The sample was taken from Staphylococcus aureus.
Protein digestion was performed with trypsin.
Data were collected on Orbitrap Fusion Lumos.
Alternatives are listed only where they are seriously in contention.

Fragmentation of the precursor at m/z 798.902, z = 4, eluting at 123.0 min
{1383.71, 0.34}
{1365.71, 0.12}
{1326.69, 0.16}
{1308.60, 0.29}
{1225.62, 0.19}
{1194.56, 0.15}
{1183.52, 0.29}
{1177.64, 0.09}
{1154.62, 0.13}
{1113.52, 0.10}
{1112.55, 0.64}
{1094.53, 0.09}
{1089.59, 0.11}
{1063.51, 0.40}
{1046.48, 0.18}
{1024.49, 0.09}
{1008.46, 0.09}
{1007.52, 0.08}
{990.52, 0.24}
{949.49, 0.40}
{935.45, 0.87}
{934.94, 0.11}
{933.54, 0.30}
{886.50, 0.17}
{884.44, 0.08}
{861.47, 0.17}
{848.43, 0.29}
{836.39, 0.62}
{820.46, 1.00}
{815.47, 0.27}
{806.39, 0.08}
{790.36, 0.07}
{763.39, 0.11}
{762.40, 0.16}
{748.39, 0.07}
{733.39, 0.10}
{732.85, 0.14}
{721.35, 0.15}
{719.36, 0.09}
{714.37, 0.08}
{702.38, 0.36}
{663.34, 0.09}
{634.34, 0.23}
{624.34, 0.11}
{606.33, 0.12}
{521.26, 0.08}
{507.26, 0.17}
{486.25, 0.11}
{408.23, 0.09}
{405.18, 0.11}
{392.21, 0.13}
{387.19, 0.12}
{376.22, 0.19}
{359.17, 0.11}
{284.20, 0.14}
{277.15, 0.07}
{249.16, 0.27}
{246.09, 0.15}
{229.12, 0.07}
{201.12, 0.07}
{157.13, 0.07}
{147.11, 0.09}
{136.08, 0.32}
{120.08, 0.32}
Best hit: MNIVNGGSHSDAPIAFQEFMILPVGATTFK
ID confidence: fairly confident, 90%
Mods: none; Explained intensity: 25%
Ions assigned: 120.08 [imm. F] | 147.11 [y1+] | 246.09 [b2+] | 277.15 [y2-NH3+] | 359.17 [b3+] | 405.18 [FQE internal] | 606.33 [y6-H2O+] | 624.34 [y6+] | 732.85 [b15++] | 806.39 [b16++] | 820.46 [y8+] | 933.54 [y9+] | 934.94 [b18++] | 1008.46 [b19++] | 1089.59 [y20-H2O++] | 1183.52 [b12+]